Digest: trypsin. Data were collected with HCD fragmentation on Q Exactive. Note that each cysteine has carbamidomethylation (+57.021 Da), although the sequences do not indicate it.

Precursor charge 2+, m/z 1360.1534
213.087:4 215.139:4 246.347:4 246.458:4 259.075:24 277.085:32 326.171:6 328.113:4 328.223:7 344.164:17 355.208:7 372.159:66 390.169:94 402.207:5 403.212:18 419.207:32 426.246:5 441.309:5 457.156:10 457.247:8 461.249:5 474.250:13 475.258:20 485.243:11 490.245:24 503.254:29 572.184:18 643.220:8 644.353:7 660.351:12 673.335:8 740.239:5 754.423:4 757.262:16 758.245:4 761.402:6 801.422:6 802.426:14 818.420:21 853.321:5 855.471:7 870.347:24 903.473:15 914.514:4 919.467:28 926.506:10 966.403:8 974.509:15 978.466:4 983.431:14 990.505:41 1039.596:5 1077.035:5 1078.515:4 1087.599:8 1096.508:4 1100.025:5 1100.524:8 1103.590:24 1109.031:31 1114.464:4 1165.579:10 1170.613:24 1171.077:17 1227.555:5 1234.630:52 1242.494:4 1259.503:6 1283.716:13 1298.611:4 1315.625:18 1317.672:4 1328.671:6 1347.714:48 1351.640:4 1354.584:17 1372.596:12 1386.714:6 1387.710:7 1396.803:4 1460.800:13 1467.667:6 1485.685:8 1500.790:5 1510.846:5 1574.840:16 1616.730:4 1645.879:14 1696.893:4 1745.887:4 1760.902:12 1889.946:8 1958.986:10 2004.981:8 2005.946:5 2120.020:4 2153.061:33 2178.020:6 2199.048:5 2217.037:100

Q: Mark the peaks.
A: {"419.207": "y3", "490.245": "y4", "660.351": "y6", "761.402": "y7", "818.420": "y8", "919.467": "y9", "990.505": "y10", "1103.590": "y11", "1234.630": "y12", "1347.714": "y13", "1460.800": "y14", "1574.840": "y15", "1645.879": "y16", "1760.902": "y17", "1889.946": "y18", "2004.981": "y19", "2120.020": "y20", "2217.037": "y21", "1109.031": "y21 2+", "1165.579": "y22 2+", "277.085": "b2", "390.169": "b3", "503.254": "b4", "1259.503": "b11", "1372.596": "b12", "1485.685": "b13", "1616.730": "b14", "355.208": "y3-CH4SO", "426.246": "y4-CH4SO", "754.423": "y8-CH4SO", "855.471": "y9-CH4SO", "926.506": "y10-CH4SO", "1039.596": "y11-CH4SO", "1283.716": "y13-CH4SO", "1396.803": "y14-CH4SO", "1510.846": "y15-CH4SO", "2153.061": "y21-CH4SO", "2199.048": "y21-H2O", "1077.035": "y21-CH4SO 2+", "1100.025": "y21-H2O 2+", "1100.524": "y21-NH3 2+", "213.087": "b2-CH4SO", "259.075": "b2-H2O", "326.171": "b3-CH4SO", "372.159": "b3-H2O", "485.243": "b4-H2O", "1242.494": "b11-NH3", "1354.584": "b12-H2O", "1467.667": "b13-H2O", "475.258": "a4", "1351.640": "parent-NH3 2+", "328.113": "internal-PDD", "457.156": "internal-PDDE", "572.184": "internal-PDDED", "643.220": "internal-PDDEDA"}

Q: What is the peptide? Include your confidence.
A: EM(ox)LLPDDEDANIIMLATGTGIAPM(ox)R, 99%

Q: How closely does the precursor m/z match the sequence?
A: Calc. m/z 1360.1530, error +0.3 ppm.